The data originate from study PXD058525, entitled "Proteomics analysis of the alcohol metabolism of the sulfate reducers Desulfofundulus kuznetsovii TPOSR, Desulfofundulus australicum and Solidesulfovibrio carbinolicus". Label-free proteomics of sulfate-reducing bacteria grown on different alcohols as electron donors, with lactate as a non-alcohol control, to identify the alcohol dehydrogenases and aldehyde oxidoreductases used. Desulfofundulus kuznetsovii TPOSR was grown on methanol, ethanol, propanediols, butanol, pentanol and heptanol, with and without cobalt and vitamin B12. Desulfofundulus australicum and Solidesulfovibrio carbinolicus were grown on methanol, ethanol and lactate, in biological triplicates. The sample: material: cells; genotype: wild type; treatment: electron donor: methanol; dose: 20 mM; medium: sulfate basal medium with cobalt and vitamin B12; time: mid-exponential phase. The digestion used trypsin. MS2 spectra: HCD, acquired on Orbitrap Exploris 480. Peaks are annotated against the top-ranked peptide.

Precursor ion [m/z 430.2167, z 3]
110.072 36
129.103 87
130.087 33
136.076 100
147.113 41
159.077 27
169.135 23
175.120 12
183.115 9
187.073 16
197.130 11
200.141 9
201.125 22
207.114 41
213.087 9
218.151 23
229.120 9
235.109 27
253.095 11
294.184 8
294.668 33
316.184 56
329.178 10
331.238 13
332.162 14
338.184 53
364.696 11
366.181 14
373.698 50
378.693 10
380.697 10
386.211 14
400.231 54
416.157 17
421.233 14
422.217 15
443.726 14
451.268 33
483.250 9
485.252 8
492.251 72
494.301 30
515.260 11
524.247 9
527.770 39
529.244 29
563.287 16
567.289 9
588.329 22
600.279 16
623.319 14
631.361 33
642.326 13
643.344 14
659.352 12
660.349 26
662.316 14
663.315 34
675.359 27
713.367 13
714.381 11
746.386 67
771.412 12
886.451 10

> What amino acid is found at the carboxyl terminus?
R, that is, arginine.

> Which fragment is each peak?
136.076 Y immonium | 175.120 y(1) | 207.114 a(2) | 235.109 b(2) | 378.693 b(8)-H2O^2 | 386.211 y(8)^2 | 400.231 y(4) | 443.726 y(9)^2 | 483.250 y(10)-H2O^2 | 492.251 y(10)^2 | 515.260 y(5) | 527.770 y(11)^2 | 529.244 b(11)^2 | 563.287 y(12)^2 | 643.344 y(6) | 714.381 y(7) | 771.412 y(8) | 886.451 y(9)

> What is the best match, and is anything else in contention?
1) YAAPDGAKDPAGR [0.99]
Further peaks fit a co-eluting peptide: IDHYLAK, charge 2, m/z 430.24; its peaks: 147.113 y(1) | 218.151 y(2) | 229.120 b(2) | 331.238 y(3) | 366.181 b(3) | 494.301 y(4) | 631.361 y(5) | 642.326 b(5) | 713.367 b(6) | 746.386 y(6)